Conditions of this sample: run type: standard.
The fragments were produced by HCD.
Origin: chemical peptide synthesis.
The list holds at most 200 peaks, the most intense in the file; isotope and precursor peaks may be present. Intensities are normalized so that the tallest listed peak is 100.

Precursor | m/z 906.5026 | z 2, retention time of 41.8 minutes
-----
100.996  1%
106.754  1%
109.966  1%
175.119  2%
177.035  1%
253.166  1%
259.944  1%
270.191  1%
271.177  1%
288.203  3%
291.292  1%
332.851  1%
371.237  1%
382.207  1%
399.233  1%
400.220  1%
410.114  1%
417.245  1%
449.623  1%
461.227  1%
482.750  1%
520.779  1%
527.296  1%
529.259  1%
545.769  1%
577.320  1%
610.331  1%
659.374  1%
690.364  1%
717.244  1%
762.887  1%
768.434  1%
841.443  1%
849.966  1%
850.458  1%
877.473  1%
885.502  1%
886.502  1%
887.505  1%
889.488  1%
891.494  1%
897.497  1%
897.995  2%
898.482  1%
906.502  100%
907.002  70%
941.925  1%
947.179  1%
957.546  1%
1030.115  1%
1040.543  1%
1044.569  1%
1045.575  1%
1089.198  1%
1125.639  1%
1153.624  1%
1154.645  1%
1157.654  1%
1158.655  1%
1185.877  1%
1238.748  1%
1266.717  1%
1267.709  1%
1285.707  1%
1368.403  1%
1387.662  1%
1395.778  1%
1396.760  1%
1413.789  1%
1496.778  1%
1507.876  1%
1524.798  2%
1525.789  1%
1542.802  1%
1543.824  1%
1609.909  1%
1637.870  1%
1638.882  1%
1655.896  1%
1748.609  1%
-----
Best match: IREQQLSANIIEELR (99%)
Molecular formula: C77H134N24O26
Bond coverage: 14 of 14
Precursor neutral mass: 1810.991 Da
Order not shown by the fragments: none
Interpreted peaks: y1 175.119, b2-NH3 253.166, b2 270.191, y2-NH3 271.177, y2 288.203, a3 371.237, b3-NH3 382.207, b3 399.233, y3-NH3 400.220, y3 417.245, b9²⁺ 520.779, b4 527.296, y4-NH3 529.259, b10²⁺ 577.320, y5 659.374, b6 768.434, y14-NH3²⁺ 841.443, y14²⁺ 849.966, y7 886.502, y7+i 887.505, parent-H2O²⁺ 897.497, parent-NH3²⁺ 897.995, parent²⁺ 906.502, parent²⁺+i 907.002, y8 957.546, b9 1040.543, y9 1044.569, y9+i 1045.575, a10 1125.639, b10 1153.624, y10 1157.654, y10+i 1158.655, b11 1266.717, y11 1285.707, b12 1395.778, y12-NH3 1396.760, y12 1413.789, b13 1524.798, b13+i 1525.789, y13 1542.802, b14 1637.870, b14+i 1638.882